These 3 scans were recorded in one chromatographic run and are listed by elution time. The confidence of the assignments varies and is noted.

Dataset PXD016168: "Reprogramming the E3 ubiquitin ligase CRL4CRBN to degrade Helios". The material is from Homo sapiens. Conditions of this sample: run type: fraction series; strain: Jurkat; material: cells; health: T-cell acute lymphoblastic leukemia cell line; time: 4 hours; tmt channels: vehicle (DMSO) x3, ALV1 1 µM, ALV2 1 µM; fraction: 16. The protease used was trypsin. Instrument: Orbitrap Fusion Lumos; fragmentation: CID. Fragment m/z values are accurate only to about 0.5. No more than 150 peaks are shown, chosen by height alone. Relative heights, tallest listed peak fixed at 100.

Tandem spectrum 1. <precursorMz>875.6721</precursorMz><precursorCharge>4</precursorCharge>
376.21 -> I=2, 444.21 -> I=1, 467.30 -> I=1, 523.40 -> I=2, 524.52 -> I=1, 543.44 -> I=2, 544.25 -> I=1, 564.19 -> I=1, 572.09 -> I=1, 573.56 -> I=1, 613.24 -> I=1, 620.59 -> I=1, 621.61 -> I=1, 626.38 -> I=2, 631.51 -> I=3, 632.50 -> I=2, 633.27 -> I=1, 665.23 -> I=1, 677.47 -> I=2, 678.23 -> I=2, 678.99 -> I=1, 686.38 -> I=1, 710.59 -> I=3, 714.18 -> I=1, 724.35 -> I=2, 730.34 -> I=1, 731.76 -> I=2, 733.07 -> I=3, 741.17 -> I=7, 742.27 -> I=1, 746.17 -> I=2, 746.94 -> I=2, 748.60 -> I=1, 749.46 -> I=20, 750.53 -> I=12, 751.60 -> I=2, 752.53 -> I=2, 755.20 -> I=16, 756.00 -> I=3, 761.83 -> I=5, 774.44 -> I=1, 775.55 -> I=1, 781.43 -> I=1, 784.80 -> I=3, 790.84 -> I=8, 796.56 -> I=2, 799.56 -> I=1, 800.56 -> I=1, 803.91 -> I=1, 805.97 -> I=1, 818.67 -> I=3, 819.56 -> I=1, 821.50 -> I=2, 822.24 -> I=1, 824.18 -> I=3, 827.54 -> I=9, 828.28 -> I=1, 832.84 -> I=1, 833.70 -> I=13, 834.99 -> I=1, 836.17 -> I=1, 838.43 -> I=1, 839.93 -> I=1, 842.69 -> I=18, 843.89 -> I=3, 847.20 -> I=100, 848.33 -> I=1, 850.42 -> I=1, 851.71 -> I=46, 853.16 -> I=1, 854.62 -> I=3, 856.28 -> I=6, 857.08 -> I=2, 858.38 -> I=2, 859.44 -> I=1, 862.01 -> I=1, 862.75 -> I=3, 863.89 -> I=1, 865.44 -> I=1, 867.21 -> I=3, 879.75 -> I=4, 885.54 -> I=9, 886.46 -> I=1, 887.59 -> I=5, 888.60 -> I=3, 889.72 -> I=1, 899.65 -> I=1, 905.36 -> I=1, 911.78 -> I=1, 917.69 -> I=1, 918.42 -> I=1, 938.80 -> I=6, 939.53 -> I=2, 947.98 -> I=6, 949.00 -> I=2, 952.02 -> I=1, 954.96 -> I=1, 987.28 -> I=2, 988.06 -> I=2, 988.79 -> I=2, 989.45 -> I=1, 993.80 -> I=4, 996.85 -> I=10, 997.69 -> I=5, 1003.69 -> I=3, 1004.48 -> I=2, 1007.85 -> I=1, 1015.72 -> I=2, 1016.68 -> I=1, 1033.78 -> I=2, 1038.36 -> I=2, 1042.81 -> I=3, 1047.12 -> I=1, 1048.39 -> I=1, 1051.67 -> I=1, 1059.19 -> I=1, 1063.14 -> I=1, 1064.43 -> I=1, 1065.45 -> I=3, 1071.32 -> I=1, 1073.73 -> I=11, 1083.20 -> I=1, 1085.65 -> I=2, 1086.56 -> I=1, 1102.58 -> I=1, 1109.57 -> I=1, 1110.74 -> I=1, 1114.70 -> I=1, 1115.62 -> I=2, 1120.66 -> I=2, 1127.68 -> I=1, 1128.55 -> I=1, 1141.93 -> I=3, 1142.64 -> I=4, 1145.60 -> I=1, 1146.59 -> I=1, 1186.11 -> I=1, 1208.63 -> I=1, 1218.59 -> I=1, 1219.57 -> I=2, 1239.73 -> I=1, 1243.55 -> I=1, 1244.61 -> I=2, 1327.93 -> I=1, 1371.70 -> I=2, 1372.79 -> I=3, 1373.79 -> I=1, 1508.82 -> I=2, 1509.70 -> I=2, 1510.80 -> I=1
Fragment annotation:
376.21: y1
523.40: y2
749.46: y4
1003.69: y6
996.85: y16++
631.51: b4
1085.65: b9
1142.64: b10
1371.70: b12
755.20: b13++
887.59: b16++
818.67: y5-H3PO4
885.54: b25-H3PO4+++
827.54: b23-H2O+++ or b23-NH3+++
524.52: y2 isotope
750.53: y4 isotope
819.56: y5-H3PO4 isotope
1086.56: b9 isotope
Best match: (+229.16)-EGQSPASQAGTQHPPAQATAHSQSS(+79.97)PEFK(+229.16)
Est. probability: 75%
Next best: (+229.16)-EGQSPASQAGTQHPPAQATAHSQS(+79.97)SPEFK(+229.16) (prob. 15%); (+229.16)-EGQSPASQAGTQHPPAQATAHS(+79.97)QSSPEFK(+229.16) (prob. 5%)
Observed mass: 3498.659 Da

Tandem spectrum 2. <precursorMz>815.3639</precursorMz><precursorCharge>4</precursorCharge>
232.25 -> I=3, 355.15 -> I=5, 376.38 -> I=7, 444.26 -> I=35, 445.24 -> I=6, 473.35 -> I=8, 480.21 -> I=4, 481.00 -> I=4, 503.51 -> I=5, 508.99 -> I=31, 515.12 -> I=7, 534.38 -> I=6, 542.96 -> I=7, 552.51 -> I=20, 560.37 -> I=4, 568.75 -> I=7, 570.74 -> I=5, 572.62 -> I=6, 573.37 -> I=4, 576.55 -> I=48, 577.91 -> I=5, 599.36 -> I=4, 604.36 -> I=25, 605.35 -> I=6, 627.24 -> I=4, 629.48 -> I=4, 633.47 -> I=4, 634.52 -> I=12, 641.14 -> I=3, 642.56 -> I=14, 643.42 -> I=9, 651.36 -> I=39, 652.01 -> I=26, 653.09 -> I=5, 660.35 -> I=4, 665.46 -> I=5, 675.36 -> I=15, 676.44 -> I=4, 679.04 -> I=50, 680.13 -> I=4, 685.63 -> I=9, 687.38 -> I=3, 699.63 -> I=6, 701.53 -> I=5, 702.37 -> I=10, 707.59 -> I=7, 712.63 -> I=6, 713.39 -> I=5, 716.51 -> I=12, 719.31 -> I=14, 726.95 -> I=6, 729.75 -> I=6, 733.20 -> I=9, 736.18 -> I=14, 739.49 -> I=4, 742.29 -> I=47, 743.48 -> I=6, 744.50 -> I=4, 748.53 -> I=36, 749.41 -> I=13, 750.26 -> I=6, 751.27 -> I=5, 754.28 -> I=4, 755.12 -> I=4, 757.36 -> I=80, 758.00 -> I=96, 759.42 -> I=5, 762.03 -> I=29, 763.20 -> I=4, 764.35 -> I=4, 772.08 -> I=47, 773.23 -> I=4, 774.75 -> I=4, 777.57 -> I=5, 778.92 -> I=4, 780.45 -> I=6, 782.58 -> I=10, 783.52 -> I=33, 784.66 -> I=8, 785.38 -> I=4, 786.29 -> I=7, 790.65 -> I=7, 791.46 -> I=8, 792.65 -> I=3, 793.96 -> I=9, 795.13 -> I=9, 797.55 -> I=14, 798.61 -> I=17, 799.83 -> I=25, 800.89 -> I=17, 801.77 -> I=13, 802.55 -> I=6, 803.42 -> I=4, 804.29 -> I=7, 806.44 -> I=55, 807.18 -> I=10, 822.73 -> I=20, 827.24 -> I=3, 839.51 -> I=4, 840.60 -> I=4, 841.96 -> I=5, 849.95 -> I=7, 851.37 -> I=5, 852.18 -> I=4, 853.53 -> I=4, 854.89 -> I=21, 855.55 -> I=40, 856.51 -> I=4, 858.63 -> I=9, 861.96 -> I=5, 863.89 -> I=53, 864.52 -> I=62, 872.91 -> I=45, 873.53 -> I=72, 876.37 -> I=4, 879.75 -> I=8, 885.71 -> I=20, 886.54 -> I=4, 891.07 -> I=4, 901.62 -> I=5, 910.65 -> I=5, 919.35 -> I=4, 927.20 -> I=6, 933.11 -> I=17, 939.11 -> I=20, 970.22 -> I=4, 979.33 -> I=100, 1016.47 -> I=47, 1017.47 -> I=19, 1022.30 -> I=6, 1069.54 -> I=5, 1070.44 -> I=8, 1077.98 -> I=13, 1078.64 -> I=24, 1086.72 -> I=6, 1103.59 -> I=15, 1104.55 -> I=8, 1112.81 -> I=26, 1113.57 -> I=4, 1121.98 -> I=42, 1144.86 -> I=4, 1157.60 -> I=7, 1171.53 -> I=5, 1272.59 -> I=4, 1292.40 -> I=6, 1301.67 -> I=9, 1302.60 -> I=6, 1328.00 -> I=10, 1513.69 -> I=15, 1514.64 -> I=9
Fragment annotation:
232.25: y2
444.26: y4
604.36: y5
675.36: y6
804.29: y7
919.35: y8
1016.47: y9
508.99: y9++
1103.59: y10
552.51: y10++
1301.67: y12
651.36: y12++
757.36: y14++
858.63: y16++
473.35: b2
702.37: b5
839.51: b6
679.04: b11++
772.08: b12++
822.73: b13++
872.91: b14++
979.33: b16++
1077.98: b18++
1121.98: b19++
1328.00: b23++
1112.81: b19-H2O++
1513.69: y14 or b26++
605.35: y5 isotope
676.44: y6 isotope
1017.47: y9 isotope
1104.55: y10 isotope
1302.60: y12 isotope
Best match: (+229.16)-ENATGHVESMAWTTPDPTSPDEAC(+57.02)PDGR isolated at M+1
Est. probability: 98%
Elemental formula: C132[13C]4H206N37[15N]O51S2 | Observed mass: 3257.426 Da (M+1 peak)

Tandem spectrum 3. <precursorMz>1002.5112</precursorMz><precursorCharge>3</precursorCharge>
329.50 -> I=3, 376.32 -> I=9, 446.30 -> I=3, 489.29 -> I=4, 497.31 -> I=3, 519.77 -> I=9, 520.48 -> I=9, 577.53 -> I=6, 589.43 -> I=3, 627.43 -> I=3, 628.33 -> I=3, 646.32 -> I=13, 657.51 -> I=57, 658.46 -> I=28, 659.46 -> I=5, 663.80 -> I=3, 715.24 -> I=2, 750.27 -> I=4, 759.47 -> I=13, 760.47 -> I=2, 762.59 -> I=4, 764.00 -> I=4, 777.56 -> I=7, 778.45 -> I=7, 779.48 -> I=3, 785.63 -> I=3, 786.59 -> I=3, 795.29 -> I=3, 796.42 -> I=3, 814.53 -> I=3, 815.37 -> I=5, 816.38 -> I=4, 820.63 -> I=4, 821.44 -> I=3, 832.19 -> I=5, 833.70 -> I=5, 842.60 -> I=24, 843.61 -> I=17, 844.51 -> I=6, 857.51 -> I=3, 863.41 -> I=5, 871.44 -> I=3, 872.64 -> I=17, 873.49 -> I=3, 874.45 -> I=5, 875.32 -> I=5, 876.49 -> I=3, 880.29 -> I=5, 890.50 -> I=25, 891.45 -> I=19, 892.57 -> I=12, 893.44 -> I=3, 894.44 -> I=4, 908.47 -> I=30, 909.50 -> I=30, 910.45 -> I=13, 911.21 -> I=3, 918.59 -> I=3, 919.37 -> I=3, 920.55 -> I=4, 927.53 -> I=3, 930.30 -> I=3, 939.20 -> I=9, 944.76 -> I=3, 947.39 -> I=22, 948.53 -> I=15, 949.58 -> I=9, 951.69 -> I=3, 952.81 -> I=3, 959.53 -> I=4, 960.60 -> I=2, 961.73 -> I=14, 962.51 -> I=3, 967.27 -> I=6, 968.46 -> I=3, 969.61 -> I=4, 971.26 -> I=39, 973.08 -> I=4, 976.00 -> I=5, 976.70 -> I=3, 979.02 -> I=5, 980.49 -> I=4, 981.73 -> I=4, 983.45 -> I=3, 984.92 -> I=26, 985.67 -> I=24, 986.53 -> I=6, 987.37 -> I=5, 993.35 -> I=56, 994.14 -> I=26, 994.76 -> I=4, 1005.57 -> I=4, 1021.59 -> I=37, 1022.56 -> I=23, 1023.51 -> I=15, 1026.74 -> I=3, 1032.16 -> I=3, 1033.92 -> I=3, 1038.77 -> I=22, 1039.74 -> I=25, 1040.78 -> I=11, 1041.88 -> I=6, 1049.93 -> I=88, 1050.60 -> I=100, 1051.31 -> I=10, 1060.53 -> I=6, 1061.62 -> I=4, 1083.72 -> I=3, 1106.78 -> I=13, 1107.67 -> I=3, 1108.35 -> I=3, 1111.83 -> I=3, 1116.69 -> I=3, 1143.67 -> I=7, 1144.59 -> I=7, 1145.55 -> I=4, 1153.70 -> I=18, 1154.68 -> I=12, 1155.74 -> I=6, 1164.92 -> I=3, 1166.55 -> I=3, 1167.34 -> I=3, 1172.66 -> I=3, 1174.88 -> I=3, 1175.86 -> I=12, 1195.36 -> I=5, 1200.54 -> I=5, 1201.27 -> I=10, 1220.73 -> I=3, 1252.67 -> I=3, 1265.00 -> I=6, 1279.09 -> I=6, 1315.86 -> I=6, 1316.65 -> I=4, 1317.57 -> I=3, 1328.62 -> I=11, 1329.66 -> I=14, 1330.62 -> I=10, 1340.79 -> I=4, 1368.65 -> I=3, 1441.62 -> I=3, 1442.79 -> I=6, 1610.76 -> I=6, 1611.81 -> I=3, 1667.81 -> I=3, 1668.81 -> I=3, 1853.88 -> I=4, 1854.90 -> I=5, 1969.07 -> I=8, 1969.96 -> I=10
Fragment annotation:
376.32: y1
657.51: y4
785.63: y5
842.60: y6
1038.77: y8
1153.70: y9
820.63: y14++
993.35: y17++
1049.93: y18++
795.29: b7
908.47: b8
1021.59: b9
646.32: b6-H2O
890.50: b8-H2O
658.46: y4 isotope
843.61: y6 isotope
1022.56: b9 isotope
1154.68: y9 isotope
Best match: TEFTQGMILPTM(+15.99)NGESVDPVGQPALK(+229.16)
Est. probability: 90%
Elemental formula: C128[13C]4H214N31[15N]O43S2 | Observed mass: 3004.512 Da